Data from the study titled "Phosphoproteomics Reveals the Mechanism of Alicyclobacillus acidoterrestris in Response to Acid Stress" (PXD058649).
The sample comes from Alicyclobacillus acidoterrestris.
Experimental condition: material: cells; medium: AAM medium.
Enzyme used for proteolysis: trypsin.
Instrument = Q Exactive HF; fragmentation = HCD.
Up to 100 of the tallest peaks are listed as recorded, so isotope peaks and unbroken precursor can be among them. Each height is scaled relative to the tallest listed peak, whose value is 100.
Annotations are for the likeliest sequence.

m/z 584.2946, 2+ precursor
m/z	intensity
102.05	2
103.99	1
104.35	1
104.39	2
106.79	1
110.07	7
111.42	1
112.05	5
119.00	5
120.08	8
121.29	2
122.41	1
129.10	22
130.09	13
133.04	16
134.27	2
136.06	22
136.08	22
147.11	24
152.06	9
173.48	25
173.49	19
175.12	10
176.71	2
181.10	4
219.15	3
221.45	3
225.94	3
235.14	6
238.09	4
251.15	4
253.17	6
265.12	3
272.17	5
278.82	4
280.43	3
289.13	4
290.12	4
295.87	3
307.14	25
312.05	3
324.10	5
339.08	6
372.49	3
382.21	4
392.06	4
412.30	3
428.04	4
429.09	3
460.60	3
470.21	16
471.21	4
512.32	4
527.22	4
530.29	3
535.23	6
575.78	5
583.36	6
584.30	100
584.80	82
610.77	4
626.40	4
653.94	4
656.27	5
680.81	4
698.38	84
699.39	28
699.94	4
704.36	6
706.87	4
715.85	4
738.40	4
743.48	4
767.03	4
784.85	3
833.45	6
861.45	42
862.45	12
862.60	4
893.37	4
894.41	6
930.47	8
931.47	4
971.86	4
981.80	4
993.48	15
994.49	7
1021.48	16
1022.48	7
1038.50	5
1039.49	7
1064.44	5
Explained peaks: y1 at 147.11; y2 at 307.14; y3 at 470.21; y5 at 656.27; b4 at 512.32; b6 at 698.38; b7 at 861.45; b8 at 1021.48; y1-H2O at 129.10; y1-NH3 at 130.09; y2-H2O at 289.13; y2-NH3 at 290.12; b2-NH3 at 253.17; b3-NH3 at 382.21; a7 at 833.45; a8 at 993.48; precursor-NH3^2 at 575.78; precursor^2 at 584.30; internal YC[+57.0215] at 324.10; immonium E at 102.05; immonium C(cam) at 133.04; immonium Y at 136.08; y3 iso1 at 471.21; precursor^2 iso1 at 584.80; b6 iso1 at 699.39; b7 iso1 at 862.45; a8 iso1 at 994.49; b8 iso1 at 1022.48
First choice: LREIADYC[+57.0215]K
Conf.: 0.90
PTMs: carbamidomethylation on C8
Formula: C50H82N14O16S
Error: -0.6 ppm
Share of listed intensity explained: 65%
Bonds covered: 4 of 8
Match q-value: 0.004
Protein match: Fructose-6-phosphate aldolase (fsa, T0DT74)
Observed mass: 1166.575 Da
Residues the ladder does not order: L1-I4, A5-D6